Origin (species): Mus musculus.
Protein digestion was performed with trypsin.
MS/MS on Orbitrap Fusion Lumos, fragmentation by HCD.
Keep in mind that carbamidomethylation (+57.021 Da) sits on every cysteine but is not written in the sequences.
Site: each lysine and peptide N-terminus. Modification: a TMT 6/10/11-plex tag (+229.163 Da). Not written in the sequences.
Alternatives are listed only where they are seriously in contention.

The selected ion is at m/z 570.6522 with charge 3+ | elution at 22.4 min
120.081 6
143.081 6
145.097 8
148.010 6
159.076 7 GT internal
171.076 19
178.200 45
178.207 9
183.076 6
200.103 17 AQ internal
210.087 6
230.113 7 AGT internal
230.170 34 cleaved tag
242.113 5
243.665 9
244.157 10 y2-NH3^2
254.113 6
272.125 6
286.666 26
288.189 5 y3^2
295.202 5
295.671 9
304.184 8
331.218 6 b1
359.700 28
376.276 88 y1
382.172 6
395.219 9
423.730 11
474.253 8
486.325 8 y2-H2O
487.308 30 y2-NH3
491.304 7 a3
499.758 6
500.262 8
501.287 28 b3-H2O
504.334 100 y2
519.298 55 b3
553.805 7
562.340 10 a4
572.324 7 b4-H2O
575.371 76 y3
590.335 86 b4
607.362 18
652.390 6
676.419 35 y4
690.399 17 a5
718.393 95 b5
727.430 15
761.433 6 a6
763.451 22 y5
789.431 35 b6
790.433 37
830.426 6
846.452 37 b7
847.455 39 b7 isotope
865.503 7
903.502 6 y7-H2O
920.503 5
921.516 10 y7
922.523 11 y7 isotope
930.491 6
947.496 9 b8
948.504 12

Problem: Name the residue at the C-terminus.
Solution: That is lysine (K).

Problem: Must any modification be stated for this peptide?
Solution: No.

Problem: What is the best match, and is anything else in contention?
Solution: TSTAQAGTSTAQK, almost certain

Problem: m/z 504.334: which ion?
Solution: The ion y2 accounts for m/z 504.334: the last 2 residues (QK), charge 1+.

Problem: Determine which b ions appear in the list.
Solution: b1, b3, b4, b5, b6, b7 and b8.